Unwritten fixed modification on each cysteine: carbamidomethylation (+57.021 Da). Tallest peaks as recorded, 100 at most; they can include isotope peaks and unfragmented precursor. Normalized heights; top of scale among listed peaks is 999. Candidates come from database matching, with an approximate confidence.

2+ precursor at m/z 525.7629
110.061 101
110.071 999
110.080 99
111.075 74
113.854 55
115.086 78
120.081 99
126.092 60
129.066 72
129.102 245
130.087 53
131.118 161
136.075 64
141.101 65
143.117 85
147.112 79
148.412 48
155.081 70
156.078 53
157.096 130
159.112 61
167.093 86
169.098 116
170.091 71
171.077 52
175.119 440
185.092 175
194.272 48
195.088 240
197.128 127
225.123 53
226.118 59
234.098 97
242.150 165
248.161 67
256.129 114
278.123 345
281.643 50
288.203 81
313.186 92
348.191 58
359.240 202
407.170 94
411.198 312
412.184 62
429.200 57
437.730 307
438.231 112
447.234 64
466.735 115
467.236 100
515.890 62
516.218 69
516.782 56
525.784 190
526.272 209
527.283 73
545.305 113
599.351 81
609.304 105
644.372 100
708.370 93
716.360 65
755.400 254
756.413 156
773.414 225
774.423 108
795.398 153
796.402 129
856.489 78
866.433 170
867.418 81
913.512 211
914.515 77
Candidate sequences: {"SPASVETFGR": 0.99}
Modified residues: none
Elemental formula: C45H71N13O16
Mass error: -2.8 ppm
Taxon: Cupriavidus metallidurans
Order not shown by the fragments: S1-P2, E6-G9
Fragment annotation:
175.12 → y1
609.30 → y5
708.37 → y6
795.40 → y7
866.43 → y8
185.09 → b2
256.13 → b3
157.10 → a2
120.08 → imm. F
796.40 → y7 iso1

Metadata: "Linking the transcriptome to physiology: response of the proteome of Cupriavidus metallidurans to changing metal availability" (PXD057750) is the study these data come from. Organism: Cupriavidus metallidurans CH34. Cupriavidus metallidurans CH34 and its plasmid-free derivative AE104 were challenged with a toxic metal mix or starved of metals with EDTA and compared with untreated controls. Label-free bottom-up proteomics measured the proteome changes after 3 hours (1.5 cell duplications), in soluble and membrane fractions. Conditions of this sample: medium: Tris-buffered mineral salt medium with sodium gluconate. Peptides were produced with trypsin as the protease. Fragment spectra were generated by HCD and measured on Orbitrap Exploris 480.